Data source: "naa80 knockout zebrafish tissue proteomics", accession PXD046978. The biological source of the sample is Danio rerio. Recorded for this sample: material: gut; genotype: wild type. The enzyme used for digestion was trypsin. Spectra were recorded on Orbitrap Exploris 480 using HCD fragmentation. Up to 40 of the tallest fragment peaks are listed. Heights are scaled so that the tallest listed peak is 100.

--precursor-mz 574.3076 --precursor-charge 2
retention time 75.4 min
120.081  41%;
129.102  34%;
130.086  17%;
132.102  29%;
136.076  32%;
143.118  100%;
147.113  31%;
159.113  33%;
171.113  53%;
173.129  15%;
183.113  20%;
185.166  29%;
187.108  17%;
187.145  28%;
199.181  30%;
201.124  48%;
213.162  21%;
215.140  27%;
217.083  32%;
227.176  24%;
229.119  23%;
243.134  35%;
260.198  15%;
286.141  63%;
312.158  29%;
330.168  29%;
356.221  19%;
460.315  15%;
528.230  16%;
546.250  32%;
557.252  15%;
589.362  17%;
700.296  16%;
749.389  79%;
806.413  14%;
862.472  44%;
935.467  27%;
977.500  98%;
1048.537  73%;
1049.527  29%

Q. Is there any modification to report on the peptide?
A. Yes, specifically carbamidomethylation on C5.

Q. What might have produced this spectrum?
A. VADLC[+57.0215]ESILK [confident]

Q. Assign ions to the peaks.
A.
- a2, 143.118
- y8, 977.500
- y6, 749.389
- y9, 1048.537
- b3, 286.141
- b2, 171.113
- int SI, 201.124
- y7, 862.472
- y1-H2O, 129.102
- int ES, 217.083
- y1, 147.113
- int IL-CO, 199.181
- int ESI-H2O, 312.158
- int ESI, 330.168
- int IL, 227.176
- int DL, 229.119
- int SI-H2O, 183.113
- y1-NH3, 130.086
- y5, 589.362
- int SI-CO, 173.129
- y2, 260.198
- y4, 460.315

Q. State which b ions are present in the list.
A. b2 and b3.